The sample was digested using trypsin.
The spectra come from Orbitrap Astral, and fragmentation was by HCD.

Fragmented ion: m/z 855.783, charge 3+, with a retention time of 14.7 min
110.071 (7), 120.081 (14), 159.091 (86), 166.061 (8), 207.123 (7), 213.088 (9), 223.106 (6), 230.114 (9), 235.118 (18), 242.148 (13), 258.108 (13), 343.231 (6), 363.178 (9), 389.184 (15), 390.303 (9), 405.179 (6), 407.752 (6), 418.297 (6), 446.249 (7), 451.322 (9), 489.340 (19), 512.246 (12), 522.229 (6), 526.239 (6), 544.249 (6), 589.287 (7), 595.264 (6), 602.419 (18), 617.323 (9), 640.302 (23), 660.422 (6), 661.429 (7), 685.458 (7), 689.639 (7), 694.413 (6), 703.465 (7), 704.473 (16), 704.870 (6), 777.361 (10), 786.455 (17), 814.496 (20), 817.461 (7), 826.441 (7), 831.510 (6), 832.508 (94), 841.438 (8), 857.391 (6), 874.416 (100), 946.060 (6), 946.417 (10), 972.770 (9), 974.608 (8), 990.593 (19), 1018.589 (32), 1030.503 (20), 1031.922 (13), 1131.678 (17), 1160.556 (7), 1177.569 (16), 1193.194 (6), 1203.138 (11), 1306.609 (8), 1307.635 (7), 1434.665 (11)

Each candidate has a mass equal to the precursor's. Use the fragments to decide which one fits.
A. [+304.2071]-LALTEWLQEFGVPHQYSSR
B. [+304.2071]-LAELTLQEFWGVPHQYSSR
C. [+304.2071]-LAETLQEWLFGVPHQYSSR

A - [+304.2071]-LALTEWLQEFGVPHQYSSR. b and y ions matched to peaks: 17 for A, 9 for B and 11 for C.

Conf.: 0.99
Labelled peaks:
110.071	immonium H
120.081	immonium F
159.091	immonium W
207.123	int PH-CO
230.114	int QE-CO
235.118	int PH
242.148	int LQ
258.108	int QE
363.178	int PHQ
389.184	y6²⁺
390.303	a1
418.297	b1
489.340	b2
512.246	y4
526.239	int PHQY
589.287	y10²⁺
602.419	b3
640.302	y5
685.458	b4-H2O
703.465	b4
777.361	y6
814.496	b5-H2O
832.508	b5
857.391	y7-NH3
874.416	y7
990.593	a6
1018.589	b6
1030.503	y9
1131.678	b7
1160.556	y10-NH3
1177.569	y10
1306.609	y11
1434.665	y12